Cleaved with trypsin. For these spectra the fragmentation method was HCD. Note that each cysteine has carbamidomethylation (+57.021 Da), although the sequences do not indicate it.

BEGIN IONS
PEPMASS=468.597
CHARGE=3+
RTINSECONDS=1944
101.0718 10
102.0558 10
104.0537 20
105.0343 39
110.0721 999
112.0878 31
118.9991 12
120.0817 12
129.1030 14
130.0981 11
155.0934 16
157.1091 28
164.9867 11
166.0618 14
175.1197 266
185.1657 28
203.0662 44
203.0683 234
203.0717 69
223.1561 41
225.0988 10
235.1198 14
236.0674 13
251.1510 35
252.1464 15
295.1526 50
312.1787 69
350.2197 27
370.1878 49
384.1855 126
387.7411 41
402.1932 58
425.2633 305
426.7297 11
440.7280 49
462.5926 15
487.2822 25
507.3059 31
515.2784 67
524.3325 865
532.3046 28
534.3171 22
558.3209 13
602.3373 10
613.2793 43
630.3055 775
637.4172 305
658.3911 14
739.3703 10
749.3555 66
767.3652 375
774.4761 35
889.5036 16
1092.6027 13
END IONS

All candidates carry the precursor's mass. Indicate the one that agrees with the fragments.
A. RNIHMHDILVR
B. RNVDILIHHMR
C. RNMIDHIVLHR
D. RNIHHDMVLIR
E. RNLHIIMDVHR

It's C: RNMIDHIVLHR. Matched b and y fragment ions: 1 for A, 1 for B, 15 for C, 1 for D and 3 for E.

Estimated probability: 99%
Fragment ions: 110.0721: imm. H, 524.3325: y4, 630.3055: b5, 767.3652: b6, 425.2633: y3, 637.4172: y5, 175.1197: y1, 384.1855: b6^2, 312.1787: y2, 515.2784: b4, 749.3555: b6-H2O, 402.1932: b3, 295.1526: y2-NH3, 440.7280: b7^2, 613.2793: b5-NH3, 387.7411: y6^2, 223.1561: int HI-CO, 251.1510: int HI, 774.4761: y6, 507.3059: y4-NH3, 112.0878: imm. R-NH3, 157.1091: y1-H2O, 350.2197: int HIV, 487.2822: a4, 104.0537: imm. M, 889.5036: y7, 462.5926: parent-H2O^3, 1092.6027: b9, 739.3703: a6